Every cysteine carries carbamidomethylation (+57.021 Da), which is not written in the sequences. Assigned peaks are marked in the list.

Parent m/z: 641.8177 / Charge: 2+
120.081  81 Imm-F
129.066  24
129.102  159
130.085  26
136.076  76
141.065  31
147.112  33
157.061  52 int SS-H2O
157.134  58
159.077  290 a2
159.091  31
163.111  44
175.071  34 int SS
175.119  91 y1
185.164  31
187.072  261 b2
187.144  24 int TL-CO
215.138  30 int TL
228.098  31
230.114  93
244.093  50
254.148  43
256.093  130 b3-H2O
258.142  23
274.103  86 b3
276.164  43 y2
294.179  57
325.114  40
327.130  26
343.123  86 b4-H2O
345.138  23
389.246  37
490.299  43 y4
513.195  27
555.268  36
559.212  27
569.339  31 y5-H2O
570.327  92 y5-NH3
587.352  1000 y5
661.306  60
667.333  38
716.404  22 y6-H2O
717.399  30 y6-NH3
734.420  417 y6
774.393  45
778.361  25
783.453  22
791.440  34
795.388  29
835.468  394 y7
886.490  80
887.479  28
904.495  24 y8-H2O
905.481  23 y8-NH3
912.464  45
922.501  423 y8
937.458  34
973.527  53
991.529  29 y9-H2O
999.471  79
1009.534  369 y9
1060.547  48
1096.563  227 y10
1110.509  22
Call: DASSSTFPTLTR
Confidence in the match: high
Modified residues: none
Elemental formula: C54H87N15O21
Precursor error: +0.6 ppm
Explained intensity: 72%
Bond coverage: 9 of 11
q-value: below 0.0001
Protein match: Fanconi anemia group D2 protein (FANCD2, Q9BXW9)
Location: 1217-1228
Measured neutral mass: 1281.621 Da

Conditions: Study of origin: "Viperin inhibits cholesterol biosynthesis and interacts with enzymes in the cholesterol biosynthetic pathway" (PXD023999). Species of origin: Homo sapiens. Sample details: strain: HEK293T; material: cells; genotype: 3x-FLAG-viperin overexpression; treatment: anti-FLAG pull-down; extract: anti-FLAG immunoprecipitation. The proteins had been digested by trypsin. Fragmentation: HCD; instrument: Orbitrap Fusion.